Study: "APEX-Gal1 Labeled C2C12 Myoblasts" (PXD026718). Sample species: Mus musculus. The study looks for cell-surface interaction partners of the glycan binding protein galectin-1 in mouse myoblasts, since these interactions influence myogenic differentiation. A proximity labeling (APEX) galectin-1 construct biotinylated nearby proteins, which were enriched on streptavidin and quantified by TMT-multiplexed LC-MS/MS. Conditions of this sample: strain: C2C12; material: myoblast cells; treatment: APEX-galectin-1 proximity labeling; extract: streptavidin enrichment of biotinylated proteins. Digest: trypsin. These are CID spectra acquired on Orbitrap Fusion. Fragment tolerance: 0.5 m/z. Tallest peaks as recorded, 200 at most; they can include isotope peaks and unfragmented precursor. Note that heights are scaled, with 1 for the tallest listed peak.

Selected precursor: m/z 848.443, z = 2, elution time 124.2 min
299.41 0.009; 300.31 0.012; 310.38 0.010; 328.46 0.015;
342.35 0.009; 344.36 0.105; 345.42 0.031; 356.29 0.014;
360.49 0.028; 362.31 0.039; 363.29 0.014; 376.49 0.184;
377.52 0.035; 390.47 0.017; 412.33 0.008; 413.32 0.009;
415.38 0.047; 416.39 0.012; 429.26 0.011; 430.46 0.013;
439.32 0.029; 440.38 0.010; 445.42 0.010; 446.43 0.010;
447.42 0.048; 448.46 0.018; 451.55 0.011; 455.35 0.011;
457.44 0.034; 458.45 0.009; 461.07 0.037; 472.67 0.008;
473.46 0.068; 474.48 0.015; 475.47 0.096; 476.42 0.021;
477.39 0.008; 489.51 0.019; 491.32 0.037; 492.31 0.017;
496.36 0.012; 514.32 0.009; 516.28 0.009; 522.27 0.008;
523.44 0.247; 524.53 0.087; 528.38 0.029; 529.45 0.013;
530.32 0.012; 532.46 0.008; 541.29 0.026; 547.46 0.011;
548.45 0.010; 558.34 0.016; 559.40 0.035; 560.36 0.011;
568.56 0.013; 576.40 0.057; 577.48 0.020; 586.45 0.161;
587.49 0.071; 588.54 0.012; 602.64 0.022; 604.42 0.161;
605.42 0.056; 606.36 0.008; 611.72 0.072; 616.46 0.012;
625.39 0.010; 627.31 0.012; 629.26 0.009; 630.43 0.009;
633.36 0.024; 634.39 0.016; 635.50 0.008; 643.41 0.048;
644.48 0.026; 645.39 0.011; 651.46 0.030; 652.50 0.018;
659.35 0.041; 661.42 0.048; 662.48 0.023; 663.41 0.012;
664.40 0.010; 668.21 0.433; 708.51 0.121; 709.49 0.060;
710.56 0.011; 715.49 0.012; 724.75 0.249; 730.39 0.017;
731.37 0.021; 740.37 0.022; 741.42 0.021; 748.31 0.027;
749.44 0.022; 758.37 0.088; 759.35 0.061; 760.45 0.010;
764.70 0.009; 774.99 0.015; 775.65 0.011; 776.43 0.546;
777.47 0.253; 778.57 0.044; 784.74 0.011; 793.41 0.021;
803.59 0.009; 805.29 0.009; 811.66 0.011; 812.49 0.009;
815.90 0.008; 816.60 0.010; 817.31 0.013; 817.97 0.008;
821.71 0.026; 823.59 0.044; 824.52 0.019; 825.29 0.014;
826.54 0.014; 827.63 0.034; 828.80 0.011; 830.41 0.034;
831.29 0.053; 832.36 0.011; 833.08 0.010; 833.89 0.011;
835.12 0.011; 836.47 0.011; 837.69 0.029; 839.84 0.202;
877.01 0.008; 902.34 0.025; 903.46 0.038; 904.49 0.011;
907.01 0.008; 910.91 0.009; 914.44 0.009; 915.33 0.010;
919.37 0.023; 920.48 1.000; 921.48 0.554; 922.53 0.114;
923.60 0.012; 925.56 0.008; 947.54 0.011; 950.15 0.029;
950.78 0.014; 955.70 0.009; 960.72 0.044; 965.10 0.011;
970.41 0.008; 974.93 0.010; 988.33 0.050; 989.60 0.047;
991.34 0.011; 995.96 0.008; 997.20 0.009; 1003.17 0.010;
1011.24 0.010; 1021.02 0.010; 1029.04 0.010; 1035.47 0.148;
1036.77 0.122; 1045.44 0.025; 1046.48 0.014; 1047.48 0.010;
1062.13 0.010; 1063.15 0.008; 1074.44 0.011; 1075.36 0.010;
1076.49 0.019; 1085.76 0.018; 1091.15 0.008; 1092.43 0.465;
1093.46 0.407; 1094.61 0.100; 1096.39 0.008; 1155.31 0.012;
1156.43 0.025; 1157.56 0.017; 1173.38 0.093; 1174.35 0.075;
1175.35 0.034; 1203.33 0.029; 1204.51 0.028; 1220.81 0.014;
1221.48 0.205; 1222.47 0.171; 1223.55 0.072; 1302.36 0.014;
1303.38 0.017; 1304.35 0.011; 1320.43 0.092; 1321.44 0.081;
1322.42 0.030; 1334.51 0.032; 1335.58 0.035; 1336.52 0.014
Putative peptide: FTILEGDPDGQFK[TMT6plex] (0.99)
Formula: C75[13C]4H119N16[15N]O24
Share of listed intensity explained: 68%
Bonds covered: 11 of 12
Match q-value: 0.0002
Source protein: Cadherin-15 (Cdh15, P33146)
Species: Mus musculus
Measured neutral mass: 1694.871 Da
Order not fixed by the main ion series: F1-T2
Explained peaks:
344.36	b3-H2O
362.31	b3
376.49	y1
377.52	y1 M+1
447.42	a4
457.44	b4-H2O
458.45	b4-H2O M+1
475.47	b4
476.42	b4 M+1
523.44	y2
524.53	y2 M+1
576.40	a5
586.45	b5-H2O
587.49	b5-H2O M+1
604.42	b5
605.42	b5 M+1
643.41	b6-H2O
644.48	b6-H2O M+1
651.46	y3
661.42	b6
662.48	b6 M+1
668.21	y10++
708.51	y4
709.49	y4 M+1
724.75	y11++
758.37	b7-H2O
776.43	b7
777.47	b7 M+1
823.59	y5
824.52	y5 M+1
903.46	y6-NH3
904.49	y6-NH3 M+1
920.48	y6
921.48	y6 M+1
988.33	b9
1035.47	y7
1045.44	b10
1046.48	b10 M+1
1092.43	y8
1093.46	y8 M+1
1173.38	b11
1174.35	b11 M+1
1221.48	y9
1222.47	y9 M+1
1320.43	b12
1321.44	b12 M+1